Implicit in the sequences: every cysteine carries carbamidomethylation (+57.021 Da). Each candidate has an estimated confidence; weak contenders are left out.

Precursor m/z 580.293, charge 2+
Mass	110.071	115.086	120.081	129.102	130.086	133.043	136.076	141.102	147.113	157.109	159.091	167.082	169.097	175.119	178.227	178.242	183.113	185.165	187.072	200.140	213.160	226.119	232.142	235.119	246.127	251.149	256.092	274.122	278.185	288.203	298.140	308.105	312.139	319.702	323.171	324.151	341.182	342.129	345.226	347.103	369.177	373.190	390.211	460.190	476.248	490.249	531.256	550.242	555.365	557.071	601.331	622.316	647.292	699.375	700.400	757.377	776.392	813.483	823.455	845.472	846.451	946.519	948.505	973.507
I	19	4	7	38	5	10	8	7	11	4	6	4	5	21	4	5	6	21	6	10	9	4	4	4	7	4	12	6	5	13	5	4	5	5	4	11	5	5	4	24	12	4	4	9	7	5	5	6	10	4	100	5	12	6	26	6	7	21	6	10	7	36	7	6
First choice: ADCLVPSEIR (prob. 99%)
Modified residues: only the fixed ones; Chemical formula: C48H82N14O17S; Calculated mass: 1158.5703 Da; Explained intensity: 37%; Bond coverage: 6 of 9; Precursor neutral mass: 1158.571 Da; Residues whose order the peaks leave open: A1-D2, P6-E8
Peak annotations: 601.331 y5 | 700.400 y6 | 347.103 b3 | 175.119 y1 | 813.483 y7 | 288.203 y2 | 133.043 immonium C(cam) | 460.190 b4 | 973.507 y8 | 187.072 b2 | 373.190 int CLV | 157.109 y1-H2O

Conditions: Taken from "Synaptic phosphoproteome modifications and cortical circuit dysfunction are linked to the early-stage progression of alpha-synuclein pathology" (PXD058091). Taxonomy: Mus musculus. Conditions of this sample: strain: C57; material: sensorimotor cortex homogenate; treatment: monomeric alpha-synuclein (control); time: 3 months post-injection; extract: phosphopeptide enrichment (PolyMAC). The protease here was trypsin. Acquisition: HCD on Orbitrap Fusion Lumos.